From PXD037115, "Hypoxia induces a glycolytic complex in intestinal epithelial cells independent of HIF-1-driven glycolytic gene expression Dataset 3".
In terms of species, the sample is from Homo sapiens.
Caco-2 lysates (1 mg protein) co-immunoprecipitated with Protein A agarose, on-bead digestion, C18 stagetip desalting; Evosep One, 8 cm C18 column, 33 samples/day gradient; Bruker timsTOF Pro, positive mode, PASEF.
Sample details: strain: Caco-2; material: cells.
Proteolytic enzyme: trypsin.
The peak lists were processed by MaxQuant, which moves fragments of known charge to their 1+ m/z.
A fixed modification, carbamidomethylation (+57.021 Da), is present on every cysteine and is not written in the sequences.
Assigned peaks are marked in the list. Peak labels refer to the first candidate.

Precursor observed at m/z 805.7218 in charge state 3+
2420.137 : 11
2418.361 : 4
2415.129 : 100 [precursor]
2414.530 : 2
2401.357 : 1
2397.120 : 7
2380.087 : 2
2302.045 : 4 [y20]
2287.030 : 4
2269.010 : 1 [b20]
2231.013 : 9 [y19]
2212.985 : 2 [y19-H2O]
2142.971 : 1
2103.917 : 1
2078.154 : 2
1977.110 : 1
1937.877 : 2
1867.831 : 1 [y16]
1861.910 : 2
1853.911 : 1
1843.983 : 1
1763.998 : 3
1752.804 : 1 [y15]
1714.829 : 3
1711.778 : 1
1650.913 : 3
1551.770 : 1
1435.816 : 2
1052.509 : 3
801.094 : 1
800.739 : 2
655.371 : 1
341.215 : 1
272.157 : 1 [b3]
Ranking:
* LASYLDKVQALEEANNDLENK and a potassium ion in place of a proton (+37.956 Da), position not fixed by the fragments: 40%
* anything else: 60%